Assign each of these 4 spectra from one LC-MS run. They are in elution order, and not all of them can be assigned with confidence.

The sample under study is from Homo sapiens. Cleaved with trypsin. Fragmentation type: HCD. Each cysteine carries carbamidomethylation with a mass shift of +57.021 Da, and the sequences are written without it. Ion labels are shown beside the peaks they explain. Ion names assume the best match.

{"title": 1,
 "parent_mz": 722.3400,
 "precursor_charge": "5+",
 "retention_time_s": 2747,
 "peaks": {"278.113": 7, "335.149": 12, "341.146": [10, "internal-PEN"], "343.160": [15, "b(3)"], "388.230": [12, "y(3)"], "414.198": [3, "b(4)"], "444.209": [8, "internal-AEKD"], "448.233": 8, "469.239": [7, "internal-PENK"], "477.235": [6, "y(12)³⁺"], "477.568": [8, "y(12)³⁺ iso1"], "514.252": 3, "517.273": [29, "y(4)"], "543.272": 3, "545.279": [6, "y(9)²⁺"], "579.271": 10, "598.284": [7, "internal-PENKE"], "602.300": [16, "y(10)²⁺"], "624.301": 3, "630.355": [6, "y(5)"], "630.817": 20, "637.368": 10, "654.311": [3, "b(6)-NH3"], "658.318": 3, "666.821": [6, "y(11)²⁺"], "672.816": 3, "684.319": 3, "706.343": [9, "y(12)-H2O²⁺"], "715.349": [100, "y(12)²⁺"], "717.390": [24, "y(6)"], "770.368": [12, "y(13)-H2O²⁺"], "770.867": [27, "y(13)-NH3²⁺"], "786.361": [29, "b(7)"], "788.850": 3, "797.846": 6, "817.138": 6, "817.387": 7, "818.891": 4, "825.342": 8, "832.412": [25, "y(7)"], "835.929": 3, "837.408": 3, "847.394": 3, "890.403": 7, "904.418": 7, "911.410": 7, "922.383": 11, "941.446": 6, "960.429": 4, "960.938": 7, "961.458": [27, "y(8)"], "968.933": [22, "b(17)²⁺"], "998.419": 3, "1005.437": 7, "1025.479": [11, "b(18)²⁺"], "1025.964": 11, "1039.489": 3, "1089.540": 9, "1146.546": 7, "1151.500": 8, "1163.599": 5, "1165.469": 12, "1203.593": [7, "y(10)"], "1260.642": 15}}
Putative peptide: DQVAEKDPTQHKEDEGEIQPENKEDSIENVR selected as M+1 (prob. 0.55); alternatively DQVAEKDPTQHKEDEGEIQ(deam)PENKEDSIENVR (prob. 0.20); alternatively DQVAEKDPTQ(deam)HKEDEGEIQPENKEDSIENVR (prob. 0.10)
Organism: Homo sapiens

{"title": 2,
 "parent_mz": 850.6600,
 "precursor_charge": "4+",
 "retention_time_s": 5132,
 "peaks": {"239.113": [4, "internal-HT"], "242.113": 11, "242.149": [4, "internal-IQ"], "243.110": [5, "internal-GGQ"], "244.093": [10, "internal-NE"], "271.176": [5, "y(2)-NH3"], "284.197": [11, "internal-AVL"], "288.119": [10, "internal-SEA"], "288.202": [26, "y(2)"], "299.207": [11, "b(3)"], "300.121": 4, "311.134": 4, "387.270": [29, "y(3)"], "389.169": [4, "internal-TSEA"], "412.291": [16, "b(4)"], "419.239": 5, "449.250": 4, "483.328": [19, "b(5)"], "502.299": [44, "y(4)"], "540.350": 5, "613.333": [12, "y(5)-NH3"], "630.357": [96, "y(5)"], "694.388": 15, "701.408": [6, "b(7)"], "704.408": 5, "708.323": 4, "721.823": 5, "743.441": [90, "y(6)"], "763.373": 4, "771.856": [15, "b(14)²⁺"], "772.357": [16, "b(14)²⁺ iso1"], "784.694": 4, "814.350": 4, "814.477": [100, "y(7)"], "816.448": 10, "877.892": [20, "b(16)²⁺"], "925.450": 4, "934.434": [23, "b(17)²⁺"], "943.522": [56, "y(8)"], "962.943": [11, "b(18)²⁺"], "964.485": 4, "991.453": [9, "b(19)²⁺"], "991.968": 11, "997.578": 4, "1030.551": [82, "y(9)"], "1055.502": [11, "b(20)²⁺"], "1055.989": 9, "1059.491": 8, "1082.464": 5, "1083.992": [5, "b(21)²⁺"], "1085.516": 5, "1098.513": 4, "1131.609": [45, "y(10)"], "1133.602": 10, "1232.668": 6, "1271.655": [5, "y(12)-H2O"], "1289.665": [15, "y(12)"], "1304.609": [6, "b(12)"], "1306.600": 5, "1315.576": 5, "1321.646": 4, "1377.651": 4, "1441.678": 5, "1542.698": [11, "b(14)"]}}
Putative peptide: KAVLASMDNENMHTPDIGGQGTTSEAIQDVIR selected as M+1 (prob. 0.50); alternatively KAVLASMDNENMHTPDIGGQ(deam)GTTSEAIQDVIR (prob. 0.40)
Either deamidation, or the instrument picked a heavier isotope.
Organism: Homo sapiens

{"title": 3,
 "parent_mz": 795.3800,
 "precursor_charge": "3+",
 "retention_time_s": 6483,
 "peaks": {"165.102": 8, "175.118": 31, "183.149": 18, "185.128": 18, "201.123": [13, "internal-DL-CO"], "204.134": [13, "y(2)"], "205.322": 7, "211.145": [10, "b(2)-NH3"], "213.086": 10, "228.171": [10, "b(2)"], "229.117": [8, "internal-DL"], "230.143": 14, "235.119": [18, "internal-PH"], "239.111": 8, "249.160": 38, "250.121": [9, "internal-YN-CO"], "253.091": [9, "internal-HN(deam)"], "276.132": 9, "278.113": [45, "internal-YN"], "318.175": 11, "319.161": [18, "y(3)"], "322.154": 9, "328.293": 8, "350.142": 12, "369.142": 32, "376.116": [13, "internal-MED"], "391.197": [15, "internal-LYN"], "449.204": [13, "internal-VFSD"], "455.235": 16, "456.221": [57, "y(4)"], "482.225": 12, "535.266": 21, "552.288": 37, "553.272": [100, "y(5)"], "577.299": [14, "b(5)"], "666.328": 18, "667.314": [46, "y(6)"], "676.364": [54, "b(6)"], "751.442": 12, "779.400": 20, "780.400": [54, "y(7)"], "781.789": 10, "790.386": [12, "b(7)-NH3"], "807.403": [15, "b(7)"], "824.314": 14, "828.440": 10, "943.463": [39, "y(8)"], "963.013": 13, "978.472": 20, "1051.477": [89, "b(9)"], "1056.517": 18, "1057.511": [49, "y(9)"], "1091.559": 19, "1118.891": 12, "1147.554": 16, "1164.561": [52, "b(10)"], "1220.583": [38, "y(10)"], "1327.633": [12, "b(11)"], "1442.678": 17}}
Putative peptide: KVFSDVMEDLYNYINPHN(deam)GK (prob. 0.95); alternatively KVFSDVMEDLYNYIN(deam)PHNGK (prob. 0.05)
The site of the modification is ambiguous.
Modified residues: deamidation on N18; Calculated monoisotopic mass: 2383.1154 Da; Matched intensity: 61%; Organism: Homo sapiens; Order not fixed by the main ion series: K1-V2, F3-D5, E8-D9, G19-K20

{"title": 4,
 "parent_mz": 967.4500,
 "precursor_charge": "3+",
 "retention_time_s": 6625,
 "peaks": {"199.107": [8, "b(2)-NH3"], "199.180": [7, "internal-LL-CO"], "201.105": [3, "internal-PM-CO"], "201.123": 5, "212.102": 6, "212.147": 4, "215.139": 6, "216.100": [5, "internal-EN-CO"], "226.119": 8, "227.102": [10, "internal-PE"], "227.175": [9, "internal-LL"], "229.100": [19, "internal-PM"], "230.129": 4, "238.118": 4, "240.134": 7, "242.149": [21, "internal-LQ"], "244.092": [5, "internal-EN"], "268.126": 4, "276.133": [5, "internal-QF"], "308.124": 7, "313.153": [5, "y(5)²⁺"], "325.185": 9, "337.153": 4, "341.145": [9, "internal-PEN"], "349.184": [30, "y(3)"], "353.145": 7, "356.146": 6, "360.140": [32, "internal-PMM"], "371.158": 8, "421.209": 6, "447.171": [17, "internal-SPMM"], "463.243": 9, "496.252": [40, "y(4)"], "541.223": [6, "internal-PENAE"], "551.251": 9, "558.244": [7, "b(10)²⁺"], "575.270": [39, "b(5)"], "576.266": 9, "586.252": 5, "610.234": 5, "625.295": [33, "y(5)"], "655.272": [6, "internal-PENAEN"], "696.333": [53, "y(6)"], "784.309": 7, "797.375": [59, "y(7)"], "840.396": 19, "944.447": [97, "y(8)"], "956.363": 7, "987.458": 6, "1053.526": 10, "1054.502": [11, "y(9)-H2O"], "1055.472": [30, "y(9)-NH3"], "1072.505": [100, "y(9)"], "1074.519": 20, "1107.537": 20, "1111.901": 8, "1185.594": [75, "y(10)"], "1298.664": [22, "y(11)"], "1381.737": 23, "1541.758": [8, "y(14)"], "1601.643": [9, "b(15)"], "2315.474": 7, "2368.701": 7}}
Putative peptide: KSPMMPENAENEGDALLQFTAEFSSR selected as M+1 (prob. 0.90)
Modified residues: none; Calculated monoisotopic mass: 2898.3164 Da; Matched intensity: 74%; Organism: Homo sapiens; Order not fixed by the main ion series: K1-M5, P6-E10, N11-E12, G13-A15, S24-R26